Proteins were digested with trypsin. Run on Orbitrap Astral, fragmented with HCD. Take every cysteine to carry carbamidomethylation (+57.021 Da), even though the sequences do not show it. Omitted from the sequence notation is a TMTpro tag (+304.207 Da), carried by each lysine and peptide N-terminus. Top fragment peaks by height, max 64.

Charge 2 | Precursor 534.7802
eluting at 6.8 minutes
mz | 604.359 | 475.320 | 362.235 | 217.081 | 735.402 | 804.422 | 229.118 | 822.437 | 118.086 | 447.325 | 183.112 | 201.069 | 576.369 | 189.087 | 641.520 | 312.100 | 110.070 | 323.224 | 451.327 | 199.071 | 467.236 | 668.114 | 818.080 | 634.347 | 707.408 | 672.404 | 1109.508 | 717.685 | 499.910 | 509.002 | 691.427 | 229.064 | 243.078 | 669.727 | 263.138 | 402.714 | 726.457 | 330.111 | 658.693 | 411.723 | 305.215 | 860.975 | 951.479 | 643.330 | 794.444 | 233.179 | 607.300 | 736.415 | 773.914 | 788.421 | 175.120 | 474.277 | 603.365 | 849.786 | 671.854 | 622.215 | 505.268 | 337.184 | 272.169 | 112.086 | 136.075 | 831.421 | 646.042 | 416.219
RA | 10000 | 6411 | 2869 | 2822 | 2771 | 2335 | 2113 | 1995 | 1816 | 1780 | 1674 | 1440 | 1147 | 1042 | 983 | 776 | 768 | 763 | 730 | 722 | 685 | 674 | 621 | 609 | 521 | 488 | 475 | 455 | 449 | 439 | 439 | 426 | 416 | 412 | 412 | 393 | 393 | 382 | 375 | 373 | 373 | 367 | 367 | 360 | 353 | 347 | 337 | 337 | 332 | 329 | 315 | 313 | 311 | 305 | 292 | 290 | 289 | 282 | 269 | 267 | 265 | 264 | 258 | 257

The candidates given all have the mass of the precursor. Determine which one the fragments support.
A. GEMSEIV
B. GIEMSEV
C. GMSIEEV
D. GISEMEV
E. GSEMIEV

Result: B, GIEMSEV. The matched b and y ions number 3 for A, 7 for B, 4 for C, 5 for D and 4 for E.

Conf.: 98%
Fragment annotation: {"118.086": "y1", "189.087": "internal SE-CO", "199.071": "internal SE-H2O", "217.081": "internal SE", "229.118": "y2-H2O", "305.215": "tag ion", "362.235": "b1", "447.325": "a2", "475.320": "b2", "576.369": "a3", "604.359": "b3", "707.408": "a4", "735.402": "b4", "794.444": "a5", "804.422": "b5-H2O", "822.437": "b5", "951.479": "b6"}